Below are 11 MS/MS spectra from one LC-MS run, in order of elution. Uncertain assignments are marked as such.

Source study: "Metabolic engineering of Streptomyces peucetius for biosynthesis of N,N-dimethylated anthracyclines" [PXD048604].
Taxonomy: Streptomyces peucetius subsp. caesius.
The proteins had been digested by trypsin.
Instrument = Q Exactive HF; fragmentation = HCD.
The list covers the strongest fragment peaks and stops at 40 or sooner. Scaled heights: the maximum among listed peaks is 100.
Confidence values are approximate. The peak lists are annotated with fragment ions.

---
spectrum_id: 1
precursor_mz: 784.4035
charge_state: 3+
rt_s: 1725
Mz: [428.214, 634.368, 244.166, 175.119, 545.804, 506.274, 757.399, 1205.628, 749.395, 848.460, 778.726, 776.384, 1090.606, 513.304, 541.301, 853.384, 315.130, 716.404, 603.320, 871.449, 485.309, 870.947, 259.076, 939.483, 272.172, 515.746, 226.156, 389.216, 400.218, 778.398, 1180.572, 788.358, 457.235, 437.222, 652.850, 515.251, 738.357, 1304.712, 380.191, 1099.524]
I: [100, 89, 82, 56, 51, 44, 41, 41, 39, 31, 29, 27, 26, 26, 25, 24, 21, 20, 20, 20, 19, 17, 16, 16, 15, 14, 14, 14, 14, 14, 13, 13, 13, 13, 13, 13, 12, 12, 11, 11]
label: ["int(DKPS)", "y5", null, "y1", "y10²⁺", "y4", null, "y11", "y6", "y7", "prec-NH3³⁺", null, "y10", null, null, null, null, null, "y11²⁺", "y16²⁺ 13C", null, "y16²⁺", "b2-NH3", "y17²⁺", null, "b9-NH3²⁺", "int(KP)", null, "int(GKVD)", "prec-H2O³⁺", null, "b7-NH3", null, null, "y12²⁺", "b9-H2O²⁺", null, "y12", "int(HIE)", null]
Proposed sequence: QM(ox)VVHGHIEVN(deam)GGKVDKPSFR
Posterior probability: 99%
Modified residues: oxidation on M2 and deamidation on N11
Chemical formula: C102H163N31O31S
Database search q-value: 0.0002
Observed mass: 2350.189 Da

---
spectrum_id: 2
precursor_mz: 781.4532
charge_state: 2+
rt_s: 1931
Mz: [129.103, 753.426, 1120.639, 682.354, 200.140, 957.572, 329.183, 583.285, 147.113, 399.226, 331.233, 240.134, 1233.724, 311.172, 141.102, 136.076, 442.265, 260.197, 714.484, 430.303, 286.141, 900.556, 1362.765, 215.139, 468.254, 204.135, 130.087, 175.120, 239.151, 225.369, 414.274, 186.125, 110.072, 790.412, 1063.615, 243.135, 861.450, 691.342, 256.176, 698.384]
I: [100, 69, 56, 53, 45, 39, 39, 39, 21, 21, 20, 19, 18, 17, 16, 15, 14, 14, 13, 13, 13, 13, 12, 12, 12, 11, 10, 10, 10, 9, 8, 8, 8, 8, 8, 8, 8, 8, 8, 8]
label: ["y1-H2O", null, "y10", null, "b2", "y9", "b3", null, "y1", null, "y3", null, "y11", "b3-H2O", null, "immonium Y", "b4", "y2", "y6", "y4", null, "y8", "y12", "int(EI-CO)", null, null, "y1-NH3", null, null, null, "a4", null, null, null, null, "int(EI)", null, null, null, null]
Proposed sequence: AKEIYGADK(cam)VVALK
Posterior probability: 70%
Observed mass: 1560.892 Da

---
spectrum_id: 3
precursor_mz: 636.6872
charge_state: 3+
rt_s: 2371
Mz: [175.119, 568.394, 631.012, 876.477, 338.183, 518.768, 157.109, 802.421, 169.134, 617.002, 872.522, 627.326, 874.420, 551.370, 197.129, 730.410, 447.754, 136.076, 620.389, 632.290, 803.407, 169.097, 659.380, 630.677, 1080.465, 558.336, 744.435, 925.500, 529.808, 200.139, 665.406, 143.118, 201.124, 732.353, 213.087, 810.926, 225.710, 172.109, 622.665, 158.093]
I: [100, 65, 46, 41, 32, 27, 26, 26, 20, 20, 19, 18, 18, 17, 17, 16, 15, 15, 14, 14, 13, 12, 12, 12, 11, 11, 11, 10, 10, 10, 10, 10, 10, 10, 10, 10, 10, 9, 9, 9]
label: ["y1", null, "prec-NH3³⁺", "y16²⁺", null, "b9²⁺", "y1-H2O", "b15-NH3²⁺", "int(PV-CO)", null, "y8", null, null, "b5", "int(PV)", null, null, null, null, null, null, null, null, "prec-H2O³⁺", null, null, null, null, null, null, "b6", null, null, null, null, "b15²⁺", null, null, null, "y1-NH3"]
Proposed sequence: RPVVVNHPDLGETIAIR plus a sodium ion in place of a proton (+21.982 Da), site not determined
Posterior probability: 40%
Observed mass: 1907.040 Da

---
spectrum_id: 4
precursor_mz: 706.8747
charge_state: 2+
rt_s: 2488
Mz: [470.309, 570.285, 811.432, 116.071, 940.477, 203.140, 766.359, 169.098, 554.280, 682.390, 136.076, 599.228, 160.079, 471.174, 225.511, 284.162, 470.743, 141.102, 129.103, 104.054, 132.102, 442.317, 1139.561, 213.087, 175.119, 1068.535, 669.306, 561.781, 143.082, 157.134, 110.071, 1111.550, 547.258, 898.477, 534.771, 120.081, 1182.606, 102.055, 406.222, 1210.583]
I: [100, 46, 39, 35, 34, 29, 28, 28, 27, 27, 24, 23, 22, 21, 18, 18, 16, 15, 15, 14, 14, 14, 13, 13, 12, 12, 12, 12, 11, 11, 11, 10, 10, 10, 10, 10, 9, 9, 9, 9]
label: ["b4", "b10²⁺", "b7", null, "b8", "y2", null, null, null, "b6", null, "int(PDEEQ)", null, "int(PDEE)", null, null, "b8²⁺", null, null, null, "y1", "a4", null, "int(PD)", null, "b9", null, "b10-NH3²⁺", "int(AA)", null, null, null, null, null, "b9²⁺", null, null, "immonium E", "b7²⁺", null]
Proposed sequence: RLTVPDEEQAAAL
Posterior probability: 99%
Modified residues: none
Chemical formula: C60H101N17O22
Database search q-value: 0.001
Observed mass: 1411.735 Da
Peptide ends: one end was not made by the enzyme

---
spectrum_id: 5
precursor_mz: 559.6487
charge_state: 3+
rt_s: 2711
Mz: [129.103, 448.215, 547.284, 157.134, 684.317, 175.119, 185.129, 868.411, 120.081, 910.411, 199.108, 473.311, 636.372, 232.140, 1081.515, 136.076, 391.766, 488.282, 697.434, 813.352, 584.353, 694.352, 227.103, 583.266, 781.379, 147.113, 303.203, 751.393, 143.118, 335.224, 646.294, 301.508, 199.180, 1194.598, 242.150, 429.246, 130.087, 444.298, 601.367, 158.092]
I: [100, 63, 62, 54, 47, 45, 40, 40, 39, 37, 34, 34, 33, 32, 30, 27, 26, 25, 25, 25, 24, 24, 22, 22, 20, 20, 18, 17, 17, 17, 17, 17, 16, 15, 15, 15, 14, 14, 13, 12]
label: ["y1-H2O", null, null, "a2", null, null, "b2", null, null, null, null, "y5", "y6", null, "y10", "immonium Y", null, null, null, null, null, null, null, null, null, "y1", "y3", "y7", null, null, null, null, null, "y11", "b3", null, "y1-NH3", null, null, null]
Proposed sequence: LAGLKLSNEN(deam)YGIGVK
Posterior probability: 90%
Also possible: LAGLKLSN(deam)ENYGIGVK (confidence 10%)
The peaks do not settle the modification site.
Modified residues: deamidation on N10
Chemical formula: C75H125N19O24
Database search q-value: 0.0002
Observed mass: 1675.924 Da

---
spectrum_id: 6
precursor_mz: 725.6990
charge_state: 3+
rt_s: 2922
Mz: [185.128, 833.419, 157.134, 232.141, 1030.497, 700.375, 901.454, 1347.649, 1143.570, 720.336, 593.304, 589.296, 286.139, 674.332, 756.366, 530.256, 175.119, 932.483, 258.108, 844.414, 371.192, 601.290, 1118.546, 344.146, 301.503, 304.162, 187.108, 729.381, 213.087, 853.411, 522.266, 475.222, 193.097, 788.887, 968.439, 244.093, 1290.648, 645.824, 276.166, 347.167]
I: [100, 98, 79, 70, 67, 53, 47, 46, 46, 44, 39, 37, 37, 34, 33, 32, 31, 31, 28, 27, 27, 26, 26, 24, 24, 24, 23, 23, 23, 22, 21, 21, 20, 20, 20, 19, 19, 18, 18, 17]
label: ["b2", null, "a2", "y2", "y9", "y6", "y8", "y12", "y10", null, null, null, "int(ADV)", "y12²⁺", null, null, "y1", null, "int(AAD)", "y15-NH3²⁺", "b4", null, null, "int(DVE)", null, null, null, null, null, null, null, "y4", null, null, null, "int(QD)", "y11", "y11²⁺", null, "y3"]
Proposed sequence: LAADVEDLGFIESNPKQDGR via the M+1 peak
Posterior probability: 99%
Modified residues: none
Chemical formula: C93H148N26O34
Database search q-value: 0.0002
Observed mass: 2174.075 Da (M+1 peak)

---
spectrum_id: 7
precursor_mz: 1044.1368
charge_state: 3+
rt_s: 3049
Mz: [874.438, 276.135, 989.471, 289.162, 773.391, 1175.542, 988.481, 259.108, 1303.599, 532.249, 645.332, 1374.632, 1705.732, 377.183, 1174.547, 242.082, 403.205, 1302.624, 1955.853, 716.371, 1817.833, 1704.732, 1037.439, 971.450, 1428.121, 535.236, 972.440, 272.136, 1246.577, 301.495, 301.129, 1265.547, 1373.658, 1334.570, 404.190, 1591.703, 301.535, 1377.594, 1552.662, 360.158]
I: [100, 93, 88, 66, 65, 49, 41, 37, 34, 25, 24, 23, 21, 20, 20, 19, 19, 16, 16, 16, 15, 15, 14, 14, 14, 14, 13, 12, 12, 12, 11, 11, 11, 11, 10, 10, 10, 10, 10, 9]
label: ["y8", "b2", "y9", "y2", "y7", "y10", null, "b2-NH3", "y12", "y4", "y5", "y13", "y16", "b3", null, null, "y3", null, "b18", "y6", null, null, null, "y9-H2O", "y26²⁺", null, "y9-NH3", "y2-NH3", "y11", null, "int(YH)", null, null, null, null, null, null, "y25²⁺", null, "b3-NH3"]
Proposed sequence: FQTSANESFYHIDSEAGAWN(deam)TGAIENNR
Posterior probability: 45%
Also possible: FQTSANESFYHIDSEAGAWN(deam)TGALENNR (confidence 45%)
These differ only by I and L, which have the same mass.
Observed mass: 3129.389 Da

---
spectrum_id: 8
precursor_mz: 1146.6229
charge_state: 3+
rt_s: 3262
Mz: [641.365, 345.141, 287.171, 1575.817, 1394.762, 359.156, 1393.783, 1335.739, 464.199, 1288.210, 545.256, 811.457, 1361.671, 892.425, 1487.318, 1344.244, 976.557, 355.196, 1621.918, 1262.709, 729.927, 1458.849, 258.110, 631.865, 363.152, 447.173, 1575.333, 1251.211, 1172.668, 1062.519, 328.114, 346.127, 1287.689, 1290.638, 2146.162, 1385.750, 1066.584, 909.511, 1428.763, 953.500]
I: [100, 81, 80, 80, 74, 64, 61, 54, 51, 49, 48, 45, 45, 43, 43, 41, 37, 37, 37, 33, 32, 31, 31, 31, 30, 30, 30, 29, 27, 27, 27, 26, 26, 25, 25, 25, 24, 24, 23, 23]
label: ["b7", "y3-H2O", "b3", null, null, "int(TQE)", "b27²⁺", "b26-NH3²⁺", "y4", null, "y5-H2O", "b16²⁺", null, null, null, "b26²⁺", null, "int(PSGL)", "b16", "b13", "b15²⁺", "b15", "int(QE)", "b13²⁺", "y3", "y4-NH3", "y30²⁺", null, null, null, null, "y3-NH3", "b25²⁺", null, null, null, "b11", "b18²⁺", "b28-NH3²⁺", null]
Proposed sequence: TGKPSGLPATRPVPVYPVKIEGDDVLVSVTQES via the M+2 peak
Posterior probability: 90%
Modified residues: none
Chemical formula: C153H251N39O50
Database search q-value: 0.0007
Observed mass: 3436.847 Da (M+2 peak)

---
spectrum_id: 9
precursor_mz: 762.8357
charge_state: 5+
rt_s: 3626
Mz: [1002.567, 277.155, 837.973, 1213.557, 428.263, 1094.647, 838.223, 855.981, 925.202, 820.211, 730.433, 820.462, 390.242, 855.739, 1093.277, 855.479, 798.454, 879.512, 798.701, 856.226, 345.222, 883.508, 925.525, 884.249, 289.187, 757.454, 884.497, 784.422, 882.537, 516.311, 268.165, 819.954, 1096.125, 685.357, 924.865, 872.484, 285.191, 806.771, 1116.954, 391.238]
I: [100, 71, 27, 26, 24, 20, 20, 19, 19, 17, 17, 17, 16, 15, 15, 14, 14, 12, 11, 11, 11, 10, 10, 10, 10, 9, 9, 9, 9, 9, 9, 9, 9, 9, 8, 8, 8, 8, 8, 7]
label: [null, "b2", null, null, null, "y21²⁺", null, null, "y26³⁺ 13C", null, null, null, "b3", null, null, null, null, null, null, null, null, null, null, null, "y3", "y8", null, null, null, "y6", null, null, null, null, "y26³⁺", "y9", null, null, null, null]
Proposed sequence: YLLAASFGNVHGVYKPGNVVLRPELLKDLQAGVAAK via the M+2 peak
Posterior probability: 60%
Observed mass: 3809.142 Da (M+2 peak)

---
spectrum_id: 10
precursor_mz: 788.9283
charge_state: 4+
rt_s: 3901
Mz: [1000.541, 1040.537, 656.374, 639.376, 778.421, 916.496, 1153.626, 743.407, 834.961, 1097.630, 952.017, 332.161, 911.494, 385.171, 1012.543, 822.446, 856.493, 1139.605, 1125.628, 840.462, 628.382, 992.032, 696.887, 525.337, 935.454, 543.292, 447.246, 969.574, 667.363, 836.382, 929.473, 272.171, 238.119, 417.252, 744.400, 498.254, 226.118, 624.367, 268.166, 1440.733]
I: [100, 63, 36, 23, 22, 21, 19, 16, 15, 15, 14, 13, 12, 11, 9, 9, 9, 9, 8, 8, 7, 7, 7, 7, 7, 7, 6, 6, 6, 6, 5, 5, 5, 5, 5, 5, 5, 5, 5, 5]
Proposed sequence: unknown
Observed mass: 3151.684 Da

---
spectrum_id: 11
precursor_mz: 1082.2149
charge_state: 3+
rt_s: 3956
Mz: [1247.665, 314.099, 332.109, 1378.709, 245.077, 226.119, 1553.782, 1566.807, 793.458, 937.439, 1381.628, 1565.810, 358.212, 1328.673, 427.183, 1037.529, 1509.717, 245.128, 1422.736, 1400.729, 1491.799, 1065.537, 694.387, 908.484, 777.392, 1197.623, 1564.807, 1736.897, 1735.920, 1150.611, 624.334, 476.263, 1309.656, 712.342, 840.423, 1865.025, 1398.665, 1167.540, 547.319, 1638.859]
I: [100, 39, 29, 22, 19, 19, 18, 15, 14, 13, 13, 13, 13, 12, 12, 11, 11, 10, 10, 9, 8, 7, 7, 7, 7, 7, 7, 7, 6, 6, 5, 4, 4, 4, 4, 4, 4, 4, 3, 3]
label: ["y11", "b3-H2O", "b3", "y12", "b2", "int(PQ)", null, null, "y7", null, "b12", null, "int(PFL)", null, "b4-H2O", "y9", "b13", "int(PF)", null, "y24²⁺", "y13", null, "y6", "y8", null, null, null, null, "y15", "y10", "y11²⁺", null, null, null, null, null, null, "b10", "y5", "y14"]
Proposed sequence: DESIPQPERDVDKPFLMPIEDVFTITGR
Posterior probability: 99%
Modified residues: none
Chemical formula: C144H226N36O47S
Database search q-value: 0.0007
Observed mass: 3243.623 Da
Peptide ends: one end was not made by the enzyme